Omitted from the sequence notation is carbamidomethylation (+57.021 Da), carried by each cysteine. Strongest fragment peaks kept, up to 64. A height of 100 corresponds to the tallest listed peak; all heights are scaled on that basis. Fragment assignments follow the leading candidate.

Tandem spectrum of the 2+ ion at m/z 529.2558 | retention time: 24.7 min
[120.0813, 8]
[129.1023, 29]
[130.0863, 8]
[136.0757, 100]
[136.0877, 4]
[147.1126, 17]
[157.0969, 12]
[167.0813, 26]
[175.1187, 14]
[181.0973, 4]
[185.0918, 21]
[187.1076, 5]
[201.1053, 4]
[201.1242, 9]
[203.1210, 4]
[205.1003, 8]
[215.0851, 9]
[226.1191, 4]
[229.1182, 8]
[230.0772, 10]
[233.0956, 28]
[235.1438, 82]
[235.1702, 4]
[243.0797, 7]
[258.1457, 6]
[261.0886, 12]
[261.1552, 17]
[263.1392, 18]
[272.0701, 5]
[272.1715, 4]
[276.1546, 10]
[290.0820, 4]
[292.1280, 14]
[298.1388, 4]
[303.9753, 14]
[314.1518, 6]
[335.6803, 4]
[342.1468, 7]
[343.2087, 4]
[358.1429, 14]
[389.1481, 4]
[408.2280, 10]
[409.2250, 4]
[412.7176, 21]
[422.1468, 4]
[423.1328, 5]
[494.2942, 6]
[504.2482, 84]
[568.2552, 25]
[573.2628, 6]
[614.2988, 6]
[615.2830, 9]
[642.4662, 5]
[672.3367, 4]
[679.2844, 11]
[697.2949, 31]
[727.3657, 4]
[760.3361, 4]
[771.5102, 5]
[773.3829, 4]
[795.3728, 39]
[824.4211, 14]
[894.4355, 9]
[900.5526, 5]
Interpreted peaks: [(136.0757, "immonium Y"), (504.2482, "y4"), (235.1438, "a2"), (795.3728, "y6"), (129.1023, "y1-H2O"), (233.0956, "internal ME-CO"), (263.1392, "b2"), (147.1126, "y1"), (358.1429, "internal PME"), (292.1280, "internal YQ"), (261.0886, "internal ME"), (276.1546, "y2"), (615.2830, "y5-NH3"), (894.4355, "y7"), (130.0863, "y1-NH3"), (243.0797, "internal ME-H2O"), (258.1457, "y2-H2O"), (614.2988, "y5-H2O"), (226.1191, "internal QP")]
Best candidate: YVYQPMEK
ID confidence: confident
Modifications: none | Molecular formula: C49H72N10O14S | Calculated monoisotopic mass: 1056.4950 Da | Matched intensity: 56% | Backbone bonds with an ion: 5 of 7 | Protein match: Coatomer subunit delta (ARCN1, P48444)

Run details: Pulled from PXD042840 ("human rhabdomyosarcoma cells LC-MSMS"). The sample comes from Homo sapiens. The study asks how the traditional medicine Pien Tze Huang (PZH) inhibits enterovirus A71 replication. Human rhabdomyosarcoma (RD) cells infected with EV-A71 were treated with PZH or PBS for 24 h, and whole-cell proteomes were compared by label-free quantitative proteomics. Experimental condition: strain: RD cell line; EV-A71 strain H; material: cells; medium: DMEM with 2% FBS; treatment: EV-A71 infection + Pien Tze Huang; dose: 20 µg/mL Pien Tze Huang; MOI 0.01; time: 24 h. The proteins were cleaved with trypsin. The instrument in this experiment was Q Exactive HF; ions were fragmented by HCD.